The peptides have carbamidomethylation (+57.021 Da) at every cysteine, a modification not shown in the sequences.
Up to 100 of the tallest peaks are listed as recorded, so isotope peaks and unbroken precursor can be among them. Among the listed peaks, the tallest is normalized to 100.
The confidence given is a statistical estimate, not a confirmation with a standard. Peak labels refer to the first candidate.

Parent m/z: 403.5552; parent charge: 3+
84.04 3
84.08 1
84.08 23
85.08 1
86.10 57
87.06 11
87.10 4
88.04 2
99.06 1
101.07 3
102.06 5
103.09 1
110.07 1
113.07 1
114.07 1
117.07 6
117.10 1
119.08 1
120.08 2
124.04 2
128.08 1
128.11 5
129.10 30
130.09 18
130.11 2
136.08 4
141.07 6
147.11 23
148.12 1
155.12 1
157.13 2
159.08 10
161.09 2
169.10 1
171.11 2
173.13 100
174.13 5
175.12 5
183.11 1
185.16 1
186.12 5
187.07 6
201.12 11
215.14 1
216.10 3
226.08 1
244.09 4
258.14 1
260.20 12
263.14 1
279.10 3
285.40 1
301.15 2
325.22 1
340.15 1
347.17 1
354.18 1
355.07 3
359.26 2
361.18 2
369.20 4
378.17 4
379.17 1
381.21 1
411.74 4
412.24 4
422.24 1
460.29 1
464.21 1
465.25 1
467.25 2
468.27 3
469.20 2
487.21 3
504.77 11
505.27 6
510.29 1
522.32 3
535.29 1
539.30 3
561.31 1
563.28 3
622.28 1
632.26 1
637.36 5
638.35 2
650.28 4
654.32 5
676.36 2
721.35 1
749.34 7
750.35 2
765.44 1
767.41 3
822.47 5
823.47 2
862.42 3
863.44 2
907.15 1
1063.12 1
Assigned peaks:
m/z 147.11: y1+ +K
m/z 260.20: y2+ +I
m/z 359.26: y3+ +V
m/z 522.32: y4+ +Y
m/z 637.36: y5+ +D
m/z 765.44: y6+ +K
m/z 822.47: y7+ +G
m/z 411.74: y7++
m/z 504.77: y9++ +GE
m/z 561.31: y10++ +L
m/z 201.12: b2+ +SL
m/z 258.14: b3+ +G
m/z 129.10: y1-H2O+
m/z 130.09: y1-NH3+
m/z 467.25: y8-H2O++
m/z 183.11: b2-H2O+
m/z 173.13: a2+
m/z 159.08: GE-CO internal
m/z 171.11: LG internal
m/z 186.12: GK internal
m/z 187.07: GE internal
m/z 226.08: GEG-H2O internal
m/z 244.09: GEG internal
m/z 263.14: YV internal
m/z 279.10: DY internal
m/z 301.15: GKD internal
m/z 378.17: DYV internal
m/z 464.21: GKDY internal
m/z 84.04: imm. E-H2O
m/z 84.08: imm. K-NH3
m/z 86.10: imm. L/I
m/z 88.04: imm. D
m/z 102.06: imm. E
m/z 136.08: imm. Y
m/z 85.08: imm. K-NH3 iso1
m/z 87.10: imm. L/I iso1
m/z 130.11: y1-H2O+ iso1
m/z 148.12: y1+ iso1
m/z 174.13: a2+ iso1
m/z 379.17: DYV internal iso1
m/z 505.27: y9++ iso1
m/z 823.47: y7+ iso1
Ranking: {"SLGEGKDYVIK": 0.99}
Calculated mass: 1207.6449 Da | Mass error: -0.9 ppm | Cleavages seen: 10 of 10 | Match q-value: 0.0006 | Protein match: Putative glycolate oxidase, subunit GlcD (HMP0721_1530, E6MHP5) | Position in protein: 371-381 | Species: Pseudoramibacter alactolyticus | Neutral mass: 1207.644 Da | Order taken from the database: none

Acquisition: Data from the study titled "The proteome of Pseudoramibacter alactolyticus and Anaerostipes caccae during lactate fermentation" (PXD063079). Species listed for the study: Anaerostipes caccae and Pseudoramibacter alactolyticus. Mid-exponential cell pellets lysed by bead beating in deoxycholate/B-PER, TCA precipitation, reduction/alkylation, trypsin digestion, C18 tip cleanup; label-free nanoLC-MS/MS on Q Exactive, C18, positive mode, Top10 DDA. Sample details: material: cells; time: mid-exponential phase. The peptides result from digestion with trypsin. Mass spectrometer Q Exactive, fragmentation HCD.